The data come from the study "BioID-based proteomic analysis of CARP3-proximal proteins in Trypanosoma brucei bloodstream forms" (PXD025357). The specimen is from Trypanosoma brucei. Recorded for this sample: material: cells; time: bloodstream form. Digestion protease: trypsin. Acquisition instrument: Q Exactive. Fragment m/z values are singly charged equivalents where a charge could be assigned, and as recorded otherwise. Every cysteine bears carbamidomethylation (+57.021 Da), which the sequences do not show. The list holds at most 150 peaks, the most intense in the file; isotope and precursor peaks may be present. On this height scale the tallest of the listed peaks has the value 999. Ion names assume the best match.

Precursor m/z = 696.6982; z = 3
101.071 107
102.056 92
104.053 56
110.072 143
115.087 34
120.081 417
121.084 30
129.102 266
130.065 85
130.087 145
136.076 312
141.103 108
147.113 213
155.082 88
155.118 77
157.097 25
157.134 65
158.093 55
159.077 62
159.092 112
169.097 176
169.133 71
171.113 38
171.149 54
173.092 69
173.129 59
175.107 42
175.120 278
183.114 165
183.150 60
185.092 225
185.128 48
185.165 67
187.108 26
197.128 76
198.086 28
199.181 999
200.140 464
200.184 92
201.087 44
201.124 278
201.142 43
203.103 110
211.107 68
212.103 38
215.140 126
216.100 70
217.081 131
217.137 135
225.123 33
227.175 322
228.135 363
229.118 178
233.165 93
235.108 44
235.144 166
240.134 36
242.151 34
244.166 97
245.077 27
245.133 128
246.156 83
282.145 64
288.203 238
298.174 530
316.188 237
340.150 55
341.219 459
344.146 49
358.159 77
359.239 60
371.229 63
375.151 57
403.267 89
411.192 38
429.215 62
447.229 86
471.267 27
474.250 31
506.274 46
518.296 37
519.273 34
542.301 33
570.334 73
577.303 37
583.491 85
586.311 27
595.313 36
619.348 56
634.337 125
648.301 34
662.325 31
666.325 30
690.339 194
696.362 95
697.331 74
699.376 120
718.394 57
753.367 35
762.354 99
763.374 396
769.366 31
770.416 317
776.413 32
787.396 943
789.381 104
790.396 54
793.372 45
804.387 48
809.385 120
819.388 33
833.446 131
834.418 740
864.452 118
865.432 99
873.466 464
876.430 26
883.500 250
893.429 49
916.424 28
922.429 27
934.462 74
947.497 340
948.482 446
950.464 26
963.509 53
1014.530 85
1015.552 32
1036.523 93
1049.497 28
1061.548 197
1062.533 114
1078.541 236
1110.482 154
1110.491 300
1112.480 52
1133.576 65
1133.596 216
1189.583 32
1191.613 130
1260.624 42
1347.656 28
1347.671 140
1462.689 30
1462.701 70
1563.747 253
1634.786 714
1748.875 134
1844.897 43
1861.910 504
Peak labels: 147.113 = y1; 403.267 = y3; 518.296 = y4; 1061.548 = y9; 595.313 = y10(2+); 1347.671 = y12; 1462.701 = y13; 1563.747 = y14; 1634.786 = y15; 1861.910 = y17; 227.175 = b2; 341.219 = b3; 129.102 = y1-H2O; 130.087 = y1-NH3; 809.385 = y15-NH3(2+); 865.432 = y16-H2O(2+); 1844.897 = y17-NH3; 199.181 = a2; 344.146 = internal LDD; 375.151 = internal ATDS; 101.071 = imm Q; 200.184 = a2 isotope
Likeliest peptide: LINIATDSAQLDDVTDKQK
Conf.: 99%
PTMs: none
Formula: C88H150N24O34
Bond coverage: 11 of 18
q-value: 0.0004
Protein's organism: Trypanosoma brucei
Observed mass: 2087.073 Da
Stretches of unproven order: S8-A9, L11-T15, K17-Q18